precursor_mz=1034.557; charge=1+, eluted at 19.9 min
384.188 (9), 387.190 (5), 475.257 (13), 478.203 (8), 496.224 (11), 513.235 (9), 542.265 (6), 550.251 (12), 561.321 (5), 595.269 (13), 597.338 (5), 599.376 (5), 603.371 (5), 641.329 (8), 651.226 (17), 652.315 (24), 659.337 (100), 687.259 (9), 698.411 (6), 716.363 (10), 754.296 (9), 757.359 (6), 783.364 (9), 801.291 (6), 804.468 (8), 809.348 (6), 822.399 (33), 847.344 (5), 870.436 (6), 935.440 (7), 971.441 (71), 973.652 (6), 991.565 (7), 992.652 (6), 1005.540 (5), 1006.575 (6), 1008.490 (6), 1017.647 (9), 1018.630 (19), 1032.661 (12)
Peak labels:
- y4, 475.26
- y6 +PS, 659.34
- y7 +Y, 822.40
- y6-H2O, 641.33
- b8-H2O, 870.44
- int(PSAQ), 384.19
- int(PSAQE), 513.24
Candidates:
- VLYPSAQEK, 90%
Theoretical neutral mass: 1033.5444 Da
Share of listed intensity explained: 34%
Bonds covered: 3 of 8
Protein match: 2',5'-phosphodiesterase 12 (PDE12, Q6L8Q7)
Protein positions: 419-427
Protein's organism: Homo sapiens
Observed mass: 1033.550 Da
Order not shown by the fragments: V1-L2, P4-S5, A6-K9

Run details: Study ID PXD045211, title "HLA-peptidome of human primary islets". The sample was taken from Homo sapiens. The sample: material: pancreatic islets; clinical group: non-diabetic donor; treatment: none (untreated); extract: HLA class I-bound peptides (W6/32 immunoprecipitation). Sample preparation did not include digestion with a protease. The mass spectrometer was timsTOF SCP.